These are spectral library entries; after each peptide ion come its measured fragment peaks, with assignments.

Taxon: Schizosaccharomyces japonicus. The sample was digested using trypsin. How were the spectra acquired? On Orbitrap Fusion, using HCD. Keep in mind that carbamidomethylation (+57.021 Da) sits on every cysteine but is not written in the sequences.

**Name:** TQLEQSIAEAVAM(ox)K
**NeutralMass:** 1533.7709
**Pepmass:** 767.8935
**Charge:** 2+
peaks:
102.056:69 [imm E]
119.081:92
132.189:88
132.407:81
155.453:83
167.153:94
173.477:999
185.165:278
203.811:105
230.113:538 [b2+]
258.235:101
343.197:200 [b3+]
343.738:102
365.184:247 [y3+]
374.146:583
535.291:162 [y5+]
735.371:357 [y7+]
750.460:190
848.449:189 [y8+]
871.482:171 [y9-CH4SO+]
926.979:147
935.489:482 [y9+]
984.448:141
1001.835:154
1063.541:294 [y10+]
1070.481:163
1192.596:412 [y11+]
1305.664:337 [y12+]
//
Probability correct: 99%

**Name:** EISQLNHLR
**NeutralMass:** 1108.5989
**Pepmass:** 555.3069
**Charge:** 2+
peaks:
100.298:81
108.538:47
117.710:79
132.138:75
136.075:93
143.070:77
143.440:61
161.201:61
173.472:948
175.118:85 [y1+]
185.053:77
197.127:164
215.139:411 [a2+]
216.099:84 [internal SQ]
223.358:85
243.134:116 [b2+]
288.201:111 [y2+]
329.180:82 [internal ISQ]
407.721:93
412.202:120
425.265:109 [y3+]
434.243:440 [y7++]
446.788:83
506.242:106
507.226:98
525.657:285
539.305:440 [y4+]
540.673:158
546.300:716 [p-H2O++]
652.387:343 [y5+]
659.860:107
696.405:302
722.821:546
748.395:108
780.453:167 [y6+]
823.401:188
850.461:162 [y7-NH3+]
867.479:999 [y7+]
980.493:211
//
Probability correct: 99%

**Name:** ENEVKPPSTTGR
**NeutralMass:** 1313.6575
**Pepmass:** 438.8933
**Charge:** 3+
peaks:
100.490:96
102.054:102 [a1+]
102.523:97
110.070:165
129.102:407
136.075:181
165.054:163
173.122:143
173.469:999
175.118:211 [y1+]
178.309:132
182.081:309
288.007:198
333.186:190 [y3+]
334.197:238
349.184:209 [b6++]
358.191:696 [y7++]
409.166:161
422.240:262 [y8++]
434.234:218 [y4+]
474.187:189
521.268:336 [y5+]
522.263:205
548.281:213
596.312:298
618.316:504 [y6+]
667.389:245
678.351:210
695.381:574
715.374:918 [y7+]
1098.429:158
//
Probability correct: 99%

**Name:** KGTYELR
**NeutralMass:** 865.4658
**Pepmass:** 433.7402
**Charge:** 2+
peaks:
101.107:18 [a1+]
129.102:135
133.061:37
136.076:23 [imm Y]
156.848:12
158.091:18 [y1-NH3+]
169.098:17 [b2-NH3+]
173.467:82
173.485:29
175.119:47 [y1+]
186.123:30 [b2+]
190.082:27
198.008:13
204.135:19
244.109:19
245.092:62
271.176:30 [y2-NH3+]
288.203:150 [y2+]
293.647:15
302.114:26
307.990:14
309.827:15
321.173:14
356.028:17
371.137:15
415.238:73
416.158:25
416.224:54
417.142:18
417.248:30 [y3+]
424.735:71 [p-H2O++]
425.229:151 [p-NH3++]
579.275:24 [b5+]
580.307:112 [y4+]
663.353:24 [y5-H2O+]
681.357:193 [y5+]
694.354:16
700.233:21
720.368:77 [y6-H2O+]
738.378:999 [y6+]
739.227:17
748.364:35
//
Probability correct: 99%

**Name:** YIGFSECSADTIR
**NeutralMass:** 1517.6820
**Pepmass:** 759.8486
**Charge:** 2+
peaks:
100.391:78
111.512:105
129.100:85
129.210:100
136.076:184 [imm Y]
141.035:103
169.747:122
173.474:999
185.163:130
216.465:126
232.983:129
249.159:630 [a2+]
277.154:179 [b2+]
299.062:159
310.208:117
334.177:268 [b3+]
431.083:138
440.819:128
662.349:196 [y6+]
710.371:174
751.344:175 [p-NH3++]
822.379:236 [y7+]
951.418:176 [y8+]
957.348:167
1038.452:668 [y9+]
1185.512:174 [y10+]
1242.537:958 [y11+]
1262.605:199
//
Probability correct: 99%